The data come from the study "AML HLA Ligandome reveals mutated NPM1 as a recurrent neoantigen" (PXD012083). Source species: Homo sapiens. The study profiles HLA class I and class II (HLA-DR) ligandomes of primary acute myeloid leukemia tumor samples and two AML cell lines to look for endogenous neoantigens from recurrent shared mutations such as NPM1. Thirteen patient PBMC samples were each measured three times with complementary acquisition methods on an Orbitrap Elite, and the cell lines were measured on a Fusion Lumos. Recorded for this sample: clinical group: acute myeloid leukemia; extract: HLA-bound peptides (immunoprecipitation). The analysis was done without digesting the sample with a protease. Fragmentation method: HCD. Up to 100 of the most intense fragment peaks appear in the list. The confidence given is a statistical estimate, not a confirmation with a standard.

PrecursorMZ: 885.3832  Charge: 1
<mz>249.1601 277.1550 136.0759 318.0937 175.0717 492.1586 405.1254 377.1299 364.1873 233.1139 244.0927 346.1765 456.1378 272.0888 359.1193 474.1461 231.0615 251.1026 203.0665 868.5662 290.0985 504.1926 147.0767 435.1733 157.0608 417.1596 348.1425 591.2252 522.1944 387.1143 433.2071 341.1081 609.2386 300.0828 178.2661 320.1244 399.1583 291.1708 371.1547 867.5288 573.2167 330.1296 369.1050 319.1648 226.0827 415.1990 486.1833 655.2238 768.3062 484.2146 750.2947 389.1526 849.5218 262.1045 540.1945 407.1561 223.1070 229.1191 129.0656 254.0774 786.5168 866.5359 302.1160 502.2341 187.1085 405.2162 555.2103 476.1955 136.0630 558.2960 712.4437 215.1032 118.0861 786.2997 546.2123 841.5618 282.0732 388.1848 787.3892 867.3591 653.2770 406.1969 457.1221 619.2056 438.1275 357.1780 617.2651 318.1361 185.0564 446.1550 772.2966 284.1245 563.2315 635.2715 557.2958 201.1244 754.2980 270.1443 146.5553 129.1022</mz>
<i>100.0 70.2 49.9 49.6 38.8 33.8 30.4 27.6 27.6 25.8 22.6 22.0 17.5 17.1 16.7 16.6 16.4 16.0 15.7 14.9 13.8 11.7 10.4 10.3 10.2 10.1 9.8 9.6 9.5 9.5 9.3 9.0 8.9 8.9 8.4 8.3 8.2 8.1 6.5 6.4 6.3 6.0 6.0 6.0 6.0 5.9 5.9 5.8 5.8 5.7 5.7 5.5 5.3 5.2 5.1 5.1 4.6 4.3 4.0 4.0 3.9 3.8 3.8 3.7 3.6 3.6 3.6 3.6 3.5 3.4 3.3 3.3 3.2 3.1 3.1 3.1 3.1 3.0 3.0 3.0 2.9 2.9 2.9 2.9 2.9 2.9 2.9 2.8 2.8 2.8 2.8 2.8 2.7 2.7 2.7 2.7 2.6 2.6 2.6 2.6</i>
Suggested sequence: LYSSSDDV
Match probability: 99%
Modifications: none | Elemental formula: C37H56N8O17 | Theoretical neutral mass: 884.3763 Da | Precursor error: -0.5 ppm | Share of listed intensity explained: 53% | Bonds covered: 7 of 7 | Protein: Protein disulfide-isomerase A6 (PDIA6, Q15084) | Taxon: Homo sapiens | Order not shown by the fragments: none
What each peak is: y1 at 118.0861, immonium Y at 136.0759, y2-H2O at 215.1032, y2 at 233.1139, int(SSS-H2O) at 244.0927, a2 at 249.1601, int(SSS) at 262.1045, int(SSD-H2O) at 272.0888, b2 at 277.1550, int(SSD) at 290.0985, int(SDD-H2O) at 300.0828, int(SDD) at 318.0937, y3-H2O at 330.1296, y3 at 348.1425, b3 at 364.1873, int(SSSD) at 377.1299, int(SSDD) at 405.1254, y4-H2O at 417.1596, b4-H2O at 433.2071, y4 at 435.1733, y5-H2O at 504.1926, y6-H2O at 591.2252, y6 at 609.2386, b6-H2O at 635.2715, b6 at 653.2770, b7-H2O at 750.2947, y7-H2O at 754.2980, b7 at 768.3062, y7 at 772.2966